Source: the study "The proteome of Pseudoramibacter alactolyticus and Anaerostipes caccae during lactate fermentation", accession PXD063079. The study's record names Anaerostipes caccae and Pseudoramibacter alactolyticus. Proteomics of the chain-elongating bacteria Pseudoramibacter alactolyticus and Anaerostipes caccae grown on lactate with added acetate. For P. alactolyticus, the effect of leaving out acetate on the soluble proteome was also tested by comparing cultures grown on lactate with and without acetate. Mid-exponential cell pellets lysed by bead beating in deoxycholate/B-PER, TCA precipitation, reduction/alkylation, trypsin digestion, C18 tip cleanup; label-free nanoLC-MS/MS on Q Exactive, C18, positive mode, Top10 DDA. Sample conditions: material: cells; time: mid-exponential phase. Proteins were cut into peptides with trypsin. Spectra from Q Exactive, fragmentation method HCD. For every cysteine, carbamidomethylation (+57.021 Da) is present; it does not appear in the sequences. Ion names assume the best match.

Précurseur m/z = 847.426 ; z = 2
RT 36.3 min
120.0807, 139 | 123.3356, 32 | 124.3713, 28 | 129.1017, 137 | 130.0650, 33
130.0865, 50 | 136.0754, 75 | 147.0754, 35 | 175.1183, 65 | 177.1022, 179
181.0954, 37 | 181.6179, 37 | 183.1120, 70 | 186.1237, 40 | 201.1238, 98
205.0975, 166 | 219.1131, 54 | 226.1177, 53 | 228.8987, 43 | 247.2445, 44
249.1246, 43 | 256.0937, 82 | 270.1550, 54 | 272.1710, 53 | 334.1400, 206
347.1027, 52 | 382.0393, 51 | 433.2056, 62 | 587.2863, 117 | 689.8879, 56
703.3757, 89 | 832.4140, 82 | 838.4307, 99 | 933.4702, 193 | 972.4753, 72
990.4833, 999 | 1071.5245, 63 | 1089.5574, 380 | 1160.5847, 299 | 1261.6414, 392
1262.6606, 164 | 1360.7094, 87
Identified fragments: 175.1183 -> y(1), 703.3757 -> y(6), 832.4140 -> y(7), 933.4702 -> y(8), 990.4833 -> y(9), 1089.5574 -> y(10), 1160.5847 -> y(11), 1261.6414 -> y(12), 1360.7094 -> y(13), 205.0975 -> b(2), 334.1400 -> b(3), 433.2056 -> b(4), 972.4753 -> y(9)-H2O, 587.2863 -> b(6)-H2O, 177.1022 -> a(2), 838.4307 -> precursor-H2O++, 183.1120 -> internal-VT-H2O, 201.1238 -> internal-VT, 120.0807 -> imm. F
Sequence: GFEVTAVGTEANETLR
Estimated probability: 99%
Modifications: none
Monoisotopic mass: 1692.8319 Da
Species: Anaerostipes caccae
Measured neutral mass: 1692.837 Da